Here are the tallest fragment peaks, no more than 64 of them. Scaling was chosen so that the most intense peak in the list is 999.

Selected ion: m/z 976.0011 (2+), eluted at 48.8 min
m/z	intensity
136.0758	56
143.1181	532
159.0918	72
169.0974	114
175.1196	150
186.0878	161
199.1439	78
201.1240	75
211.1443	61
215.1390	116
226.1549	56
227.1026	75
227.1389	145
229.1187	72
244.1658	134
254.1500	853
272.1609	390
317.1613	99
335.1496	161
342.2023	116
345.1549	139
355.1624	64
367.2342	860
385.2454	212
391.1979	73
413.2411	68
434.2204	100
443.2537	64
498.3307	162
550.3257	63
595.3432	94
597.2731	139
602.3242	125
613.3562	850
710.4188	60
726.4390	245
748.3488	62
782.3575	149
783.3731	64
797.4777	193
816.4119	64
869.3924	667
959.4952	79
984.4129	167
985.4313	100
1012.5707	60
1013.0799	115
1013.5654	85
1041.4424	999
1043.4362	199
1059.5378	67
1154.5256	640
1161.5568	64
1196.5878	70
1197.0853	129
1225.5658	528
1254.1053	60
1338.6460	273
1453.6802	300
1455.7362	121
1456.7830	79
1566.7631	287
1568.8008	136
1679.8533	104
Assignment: [Carbamidomethyl]-LTILDLALGDSGQYVC[Carbamidomethyl]R
Confidence: moderate, 70%
Alternatives: another sequence or form (very low, 30%)
Measured neutral mass: 1949.988 Da
Interpreted peaks: 136.0758 -> imm(Y), 143.1181 -> a1, 175.1196 -> y1, 186.0878 -> internal GQ, 201.1240 -> internal LD-CO, 215.1390 -> internal TI, 229.1187 -> internal LD, 244.1658 -> a2, 254.1500 -> b2-H2O, 272.1609 -> b2, 335.1496 -> y2, 342.2023 -> internal ILD, 367.2342 -> b3-H2O, 385.2454 -> b3, 391.1979 -> internal QYV, 413.2411 -> internal LDLA, 434.2204 -> y3, 443.2537 -> internal TILD, 498.3307 -> b4, 595.3432 -> b5-H2O, 613.3562 -> b5, 726.4390 -> b6, 782.3575 -> y6, 797.4777 -> b7, 869.3924 -> y7, 984.4129 -> y8, 1041.4424 -> y9, 1154.5256 -> y10, 1225.5658 -> y11, 1338.6460 -> y12, 1453.6802 -> y13, 1566.7631 -> y14, 1679.8533 -> y15

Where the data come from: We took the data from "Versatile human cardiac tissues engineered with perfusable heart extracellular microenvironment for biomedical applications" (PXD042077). The sample was prepared from Sus scrofa domesticus. Sample details: material: decellularized heart extracellular matrix hydrogel. Proteolytic enzyme: trypsin. The fragmentation method was HCD, and the measurements were made on Q Exactive HF.